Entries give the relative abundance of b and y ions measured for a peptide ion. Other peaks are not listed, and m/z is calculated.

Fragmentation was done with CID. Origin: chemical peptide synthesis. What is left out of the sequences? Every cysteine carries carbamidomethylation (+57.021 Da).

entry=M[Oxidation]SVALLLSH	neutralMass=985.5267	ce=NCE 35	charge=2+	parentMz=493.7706
mass/charge;intensity;Annotation
156.077;40;y1
235.075;310;b2
243.109;110;y2
327.203;20;y6^2+
334.143;520;b3
356.193;240;y3
376.737;20;y7^2+
405.180;320;b4
420.253;110;y8^2+
469.277;350;y4
518.264;50;b5
582.361;320;y5
631.348;130;b6
653.398;1000;y6
744.432;130;b7
752.466;320;y7
831.464;30;b8
839.499;130;y8
//

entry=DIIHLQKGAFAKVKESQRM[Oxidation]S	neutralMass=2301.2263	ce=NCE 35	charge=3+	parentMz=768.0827
mass/charge;intensity;Annotation
479.261;348;b4
490.745;43;y8^2+
537.245;87;y4
554.793;87;y9^2+
562.317;43;b10^2+
590.311;87;y10^2+
592.345;348;b5
597.835;130;b11^2+
624.277;304;y5
661.883;217;b12^2+
663.845;174;y11^2+
699.364;87;y12^2+
711.417;870;b13^2+
720.404;217;b6
727.875;348;y13^2+
753.320;522;y6
775.464;130;b14^2+
791.922;304;y14^2+
839.986;217;b15^2+
848.499;478;b7
855.951;304;y15^2+
881.415;739;y7
883.502;174;b16^2+
912.493;1000;y16^2+
947.531;130;b17^2+
976.557;87;b9
980.483;696;y8
1025.581;87;b18^2+
1037.565;174;y18^2+
1108.578;43;y9
1123.626;87;b10
1194.663;130;b11
//

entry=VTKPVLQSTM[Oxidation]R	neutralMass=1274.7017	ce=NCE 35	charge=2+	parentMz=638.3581
mass/charge;intensity;Annotation
201.123;10;b2
329.218;40;b3
423.202;20;y3
474.253;80;y8^2+
510.234;80;y4
525.340;30;b5
538.300;500;y9^2+
588.824;100;y10^2+
751.377;90;y6
766.482;30;b7
850.445;30;y7
947.498;1000;y8
1075.593;30;y9
//

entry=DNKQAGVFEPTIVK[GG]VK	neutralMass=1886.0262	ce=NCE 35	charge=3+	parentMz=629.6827
mass/charge;intensity;Annotation
246.181;20;y2
294.197;10;y4^2+
357.182;20;b7^2+
358.172;10;b3
430.717;30;b8^2+
449.790;1000;y7^2+
486.231;70;b4
488.319;130;y3
495.238;150;b9^2+
514.311;20;y8^2+
557.268;50;b5
587.388;350;y4
594.288;30;b11^2+
614.289;40;b6
650.830;30;b12^2+
665.890;40;y11^2+
700.472;140;y5
701.409;50;y12^2+
713.358;190;b7
765.438;20;y13^2+
801.519;80;y6
821.433;50;b14^2+
829.485;30;y14^2+
860.426;80;b8
870.968;40;b15^2+
886.507;10;y15^2+
898.572;570;y7
989.469;270;b9
1027.615;40;y8
1174.683;10;y9
//

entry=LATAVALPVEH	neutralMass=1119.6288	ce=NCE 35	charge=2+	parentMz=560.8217
mass/charge;intensity;Annotation
185.128;30;b2
285.119;10;y2
286.176;40;b3
357.213;100;b4
382.719;30;y7^2+
384.188;20;y3
456.282;410;b5
468.761;250;y9^2+
481.241;790;y4
504.280;80;y10^2+
527.319;390;b6
594.325;650;y5
640.403;440;b7
665.362;1000;y6
764.430;400;y7
835.467;90;y8
836.524;40;b9
936.515;120;y9
965.567;20;b10
1007.552;10;y10
//

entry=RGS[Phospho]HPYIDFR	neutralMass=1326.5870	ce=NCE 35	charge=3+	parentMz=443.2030
mass/charge;intensity;Annotation
214.130;20;b2
259.597;30;b4^2+
308.124;10;b5^2+
322.187;1000;y2
389.655;70;b6^2+
405.711;630;y6^2+
437.214;20;y3
446.197;10;b7^2+
503.711;640;b8^2+
518.187;50;b4
550.298;130;y4
713.362;50;y5
810.414;30;y6
//

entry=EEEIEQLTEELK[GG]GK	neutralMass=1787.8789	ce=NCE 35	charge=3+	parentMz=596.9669
mass/charge;intensity;Annotation
204.134;20;y2
344.703;20;y5^2+
388.135;30;b3
409.224;40;y6^2+
446.272;60;y3
459.748;140;y7^2+
501.219;30;b4
516.290;120;y8^2+
559.356;70;y4
580.320;330;y9^2+
630.262;10;b5
644.841;1000;y10^2+
688.399;40;y5
701.383;390;y11^2+
758.320;20;b6
765.904;300;y12^2+
793.383;20;b12^2+
817.441;50;y6
821.894;60;b13^2+
830.425;10;y13^2+
918.489;20;y7
//

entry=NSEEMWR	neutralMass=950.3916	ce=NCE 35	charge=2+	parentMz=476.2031
mass/charge;intensity;Annotation
175.119;110;y1
202.082;390;b2
331.125;200;b3
361.198;300;y2
375.666;30;y5^2+
419.182;250;y6^2+
460.167;150;b4
492.239;370;y3
591.208;100;b5
621.281;760;y4
750.324;1000;y5
777.287;80;b6
837.356;80;y6
//